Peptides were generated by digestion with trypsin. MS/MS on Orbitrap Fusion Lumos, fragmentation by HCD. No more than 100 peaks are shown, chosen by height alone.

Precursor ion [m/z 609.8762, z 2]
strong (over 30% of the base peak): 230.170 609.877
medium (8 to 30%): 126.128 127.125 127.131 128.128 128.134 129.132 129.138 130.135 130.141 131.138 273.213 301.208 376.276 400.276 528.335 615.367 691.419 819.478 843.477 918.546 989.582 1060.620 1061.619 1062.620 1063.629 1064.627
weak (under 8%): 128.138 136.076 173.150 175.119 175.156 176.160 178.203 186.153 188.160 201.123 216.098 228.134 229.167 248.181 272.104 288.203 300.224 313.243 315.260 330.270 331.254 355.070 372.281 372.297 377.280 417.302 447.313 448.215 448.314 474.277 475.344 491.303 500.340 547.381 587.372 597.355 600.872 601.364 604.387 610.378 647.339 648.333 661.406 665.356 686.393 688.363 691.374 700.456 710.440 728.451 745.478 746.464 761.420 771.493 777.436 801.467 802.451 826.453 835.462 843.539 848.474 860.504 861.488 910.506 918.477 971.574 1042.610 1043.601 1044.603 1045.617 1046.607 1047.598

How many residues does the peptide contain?
It has 7 residues.

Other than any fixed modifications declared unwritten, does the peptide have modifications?
Yes - a TMT 6/10/11-plex tag on the N-terminus and a TMT 6/10/11-plex tag on K7.

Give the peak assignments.
376.276 y(1) | 491.303 y(2) | 604.387 y(3) | 691.419 y(4) | 819.478 y(5) | 918.546 y(6) | 301.208 b(1) | 400.276 b(2) | 528.335 b(3) | 615.367 b(4) | 728.451 b(5) | 843.477 b(6) | 474.277 y(2)-NH3 | 801.467 y(5)-H2O | 802.451 y(5)-NH3 | 597.355 b(4)-H2O | 710.440 b(5)-H2O | 826.453 b(6)-NH3 | 273.213 a(1) | 372.281 a(2) | 500.340 a(3) | 587.372 a(4) | 700.456 a(5) | 600.872 parent-H2O^2 | 601.364 parent-NH3^2 | 609.877 parent^2 | 201.123 int SL | 216.098 int QS | 228.134 int VQ | 230.170 cleaved tag | 126.128 reporter | 127.125 reporter | 127.131 reporter | 128.128 reporter | 128.134 reporter | 128.138 reporter | 129.132 reporter | 129.138 reporter | 130.135 reporter | 130.141 reporter | 131.138 reporter | 377.280 y(1) 13C | 610.378 parent^2 13C

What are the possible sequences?
#1 [+229.1629]-AVQSLDK[+229.1629], probability 99%